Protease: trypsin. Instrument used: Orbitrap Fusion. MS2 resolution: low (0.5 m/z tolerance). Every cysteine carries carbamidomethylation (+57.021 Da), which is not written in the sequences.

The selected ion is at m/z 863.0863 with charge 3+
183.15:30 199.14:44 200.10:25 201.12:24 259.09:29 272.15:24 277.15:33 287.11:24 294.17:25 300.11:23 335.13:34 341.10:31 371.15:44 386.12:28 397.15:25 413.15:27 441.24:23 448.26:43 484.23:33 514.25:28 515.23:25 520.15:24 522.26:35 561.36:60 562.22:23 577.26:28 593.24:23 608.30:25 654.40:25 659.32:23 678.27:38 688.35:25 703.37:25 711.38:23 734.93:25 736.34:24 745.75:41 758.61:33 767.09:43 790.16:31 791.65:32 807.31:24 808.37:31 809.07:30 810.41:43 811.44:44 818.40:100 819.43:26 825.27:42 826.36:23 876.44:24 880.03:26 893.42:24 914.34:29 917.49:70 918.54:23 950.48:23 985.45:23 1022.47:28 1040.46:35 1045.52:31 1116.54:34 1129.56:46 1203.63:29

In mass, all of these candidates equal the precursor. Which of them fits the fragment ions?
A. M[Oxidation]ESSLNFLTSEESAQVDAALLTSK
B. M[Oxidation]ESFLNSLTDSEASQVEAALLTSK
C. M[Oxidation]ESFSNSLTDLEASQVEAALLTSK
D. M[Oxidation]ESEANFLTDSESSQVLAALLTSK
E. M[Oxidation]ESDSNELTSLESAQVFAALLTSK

(A)
The b and y ion matches total 12 for A, 6 for B, 5 for C, 8 for D and 6 for E.

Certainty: high
Marked peaks: y8 = 818.40; y9 = 917.49; y5 = 561.36; y4 = 448.26; b7 = 825.27; b6 = 678.27; y11 = 1116.54; y3 = 335.13; b2 = 277.15; y10 = 1045.52; b2-H2O = 259.09; y12 = 1203.63; b9-NH3 = 1022.47; y8 13C = 819.43; y7 = 703.37; b7-H2O = 807.31; b16-H2O^2 = 876.44; b13^2 = 736.34; b7 13C = 826.36; y5 13C = 562.22; y9 13C = 918.54; y12-H2O^2 = 593.24